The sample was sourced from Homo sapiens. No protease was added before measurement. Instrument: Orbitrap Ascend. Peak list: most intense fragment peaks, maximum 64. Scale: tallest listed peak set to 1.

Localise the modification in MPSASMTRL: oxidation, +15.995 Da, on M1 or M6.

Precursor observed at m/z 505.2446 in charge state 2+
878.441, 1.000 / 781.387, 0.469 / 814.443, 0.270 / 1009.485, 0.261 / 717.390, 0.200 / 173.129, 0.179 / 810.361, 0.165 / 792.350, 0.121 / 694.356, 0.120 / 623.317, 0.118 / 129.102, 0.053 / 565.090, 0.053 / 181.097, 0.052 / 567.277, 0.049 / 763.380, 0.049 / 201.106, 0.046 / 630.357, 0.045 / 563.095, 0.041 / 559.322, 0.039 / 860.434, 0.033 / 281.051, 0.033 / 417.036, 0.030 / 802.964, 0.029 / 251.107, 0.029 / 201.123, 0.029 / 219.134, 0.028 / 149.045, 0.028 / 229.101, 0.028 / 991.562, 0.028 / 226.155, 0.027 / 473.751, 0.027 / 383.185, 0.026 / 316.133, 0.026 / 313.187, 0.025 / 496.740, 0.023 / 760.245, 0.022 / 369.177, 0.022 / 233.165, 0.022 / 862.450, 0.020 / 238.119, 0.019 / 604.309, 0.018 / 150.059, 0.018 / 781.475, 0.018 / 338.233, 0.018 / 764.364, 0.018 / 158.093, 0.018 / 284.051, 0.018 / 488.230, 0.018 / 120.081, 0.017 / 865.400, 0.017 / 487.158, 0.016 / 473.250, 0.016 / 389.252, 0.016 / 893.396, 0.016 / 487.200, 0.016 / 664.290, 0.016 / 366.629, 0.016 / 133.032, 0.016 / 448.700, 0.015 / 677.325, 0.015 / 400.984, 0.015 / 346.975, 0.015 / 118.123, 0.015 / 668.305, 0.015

The fragment evidence, y6 at 694.356, y7 at 781.387 and y8 at 878.441, agrees with M6 but not with M1. So it is M6: MPSASM(ox)TRL.

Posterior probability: 0.99
Peaks accounted for:
y8 878.44
y7 781.39
y8-CH4SO 814.44
p 1009.49
y7-CH4SO 717.39
y6 694.36
y5 623.32
y7-H2O 763.38
a2 201.11
y6-CH4SO 630.36
y5-CH4SO 559.32
y8-H2O 860.43
b2 229.10
b3 316.13
y7-NH3 764.36
y3 389.25
y6-NH3 677.33